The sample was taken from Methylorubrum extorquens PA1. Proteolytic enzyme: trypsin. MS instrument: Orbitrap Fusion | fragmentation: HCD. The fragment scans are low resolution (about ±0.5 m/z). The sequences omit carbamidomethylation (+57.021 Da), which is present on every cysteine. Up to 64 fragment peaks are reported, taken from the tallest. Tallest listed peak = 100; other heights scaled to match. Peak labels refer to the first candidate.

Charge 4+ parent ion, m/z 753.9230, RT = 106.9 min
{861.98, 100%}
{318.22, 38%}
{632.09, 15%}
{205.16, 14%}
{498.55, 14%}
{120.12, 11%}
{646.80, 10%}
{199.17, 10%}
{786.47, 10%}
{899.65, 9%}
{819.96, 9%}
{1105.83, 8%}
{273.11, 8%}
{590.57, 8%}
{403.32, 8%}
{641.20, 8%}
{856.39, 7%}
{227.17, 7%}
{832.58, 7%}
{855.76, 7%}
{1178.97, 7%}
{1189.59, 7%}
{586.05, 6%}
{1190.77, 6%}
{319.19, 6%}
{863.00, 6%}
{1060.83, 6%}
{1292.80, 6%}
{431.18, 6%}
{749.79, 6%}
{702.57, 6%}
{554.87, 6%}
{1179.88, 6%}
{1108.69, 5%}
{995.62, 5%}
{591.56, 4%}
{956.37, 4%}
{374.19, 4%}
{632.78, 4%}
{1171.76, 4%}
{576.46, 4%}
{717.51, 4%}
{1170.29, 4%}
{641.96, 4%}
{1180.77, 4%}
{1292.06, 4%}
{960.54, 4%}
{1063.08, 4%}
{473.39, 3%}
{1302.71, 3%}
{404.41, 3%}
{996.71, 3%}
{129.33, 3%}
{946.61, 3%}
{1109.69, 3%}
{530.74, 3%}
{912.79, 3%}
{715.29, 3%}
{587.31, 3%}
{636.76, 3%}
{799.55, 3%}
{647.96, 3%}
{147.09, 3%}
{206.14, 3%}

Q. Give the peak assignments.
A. b3 = 318.22 | b2 = 205.16 | imm F = 120.12 | b7-H2O or y21+++ = 786.47 | y24+++ = 899.65 | y7 = 832.58 | y21++ = 1178.97 | y10 = 1189.59 | b4 = 431.18 | y6 = 717.51 | b9 = 960.54 | y8++ = 473.39 | y11 = 1302.71 | b17++ = 912.79 | y1 = 147.09

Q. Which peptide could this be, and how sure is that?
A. FGLIPEFVGRLPVLATLEDLDEEALKK, 99%

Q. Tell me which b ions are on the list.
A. b2, b3, b4, b9 and b17.

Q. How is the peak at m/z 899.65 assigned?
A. For m/z 899.65, the assignment is y24+++: the last 24 residues (IPEFVGRLPVLATLEDLDEEALKK), charge 3+.

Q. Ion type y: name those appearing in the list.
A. y1, y6, y7, y8, y10, y11, y21 and y24.